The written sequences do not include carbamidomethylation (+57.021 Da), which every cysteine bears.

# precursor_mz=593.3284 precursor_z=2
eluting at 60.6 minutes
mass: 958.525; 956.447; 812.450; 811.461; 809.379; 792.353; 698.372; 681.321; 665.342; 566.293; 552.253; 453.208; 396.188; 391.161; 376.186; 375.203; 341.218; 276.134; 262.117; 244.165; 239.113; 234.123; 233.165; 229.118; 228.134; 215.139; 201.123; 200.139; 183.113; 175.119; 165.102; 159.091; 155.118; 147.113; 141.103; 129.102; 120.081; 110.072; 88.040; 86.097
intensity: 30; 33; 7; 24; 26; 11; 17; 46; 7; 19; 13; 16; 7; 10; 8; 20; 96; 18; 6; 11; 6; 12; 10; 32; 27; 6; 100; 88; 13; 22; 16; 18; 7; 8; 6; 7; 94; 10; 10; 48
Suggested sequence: NLFLDIEPPK [confident, 99%]
Intensity explained: 64% | Bonds covered: 6 of 9 | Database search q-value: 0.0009
Identified fragments: {"86.097": "immonium L/I", "88.040": "immonium D", "120.081": "immonium F", "129.102": "y1-H2O", "147.113": "y1", "200.139": "a2", "201.123": "int(LD-CO)", "228.134": "b2", "229.118": "int(LD)", "244.165": "y2", "341.218": "y3", "375.203": "b3", "376.186": "int(FLD)", "698.372": "y6", "811.461": "y7", "958.525": "y8"}

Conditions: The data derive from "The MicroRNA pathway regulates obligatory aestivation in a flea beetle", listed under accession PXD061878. The sample derives from Psylliodes chrysocephalus. Enzyme: trypsin. The measurements used Q Exactive as the mass spectrometer and HCD for fragmentation.